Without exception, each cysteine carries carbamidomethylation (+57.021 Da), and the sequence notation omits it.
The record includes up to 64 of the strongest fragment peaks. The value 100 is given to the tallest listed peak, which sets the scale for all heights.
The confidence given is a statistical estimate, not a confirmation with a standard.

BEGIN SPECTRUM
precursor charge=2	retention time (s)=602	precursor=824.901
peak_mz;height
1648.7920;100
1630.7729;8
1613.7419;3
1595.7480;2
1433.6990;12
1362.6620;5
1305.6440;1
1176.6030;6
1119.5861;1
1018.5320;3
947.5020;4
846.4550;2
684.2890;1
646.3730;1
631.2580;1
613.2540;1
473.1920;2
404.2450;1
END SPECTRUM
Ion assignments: 404.2450 y3; 646.3730 y5; 846.4550 y7; 947.5020 y8; 1018.5320 y9; 1119.5861 y10; 1176.6030 y11; 1305.6440 y12; 1362.6620 y13; 1433.6990 y14; 473.1920 b5; 631.2580 b7; 613.2540 b7-18; 684.2890 b8-18; 1648.7920 parent
Suggested sequence: SQAGEGTATAEEIKEK, almost certain
Modified residues: none
Molecular formula: C67H113N19O29
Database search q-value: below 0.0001
Organism: Periconia digitata
Observed mass: 1647.787 Da
Order not shown by the fragments: S1-Q2, A10-E11, E12-I13, K14-K16

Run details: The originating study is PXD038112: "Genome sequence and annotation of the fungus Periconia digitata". The sample derives from Periconia digitata. The sample: strain: Y3 (CNCM I-4278); material: mycelium. The proteins underwent trypsin digestion. Note that the instrument was timsTOF Pro.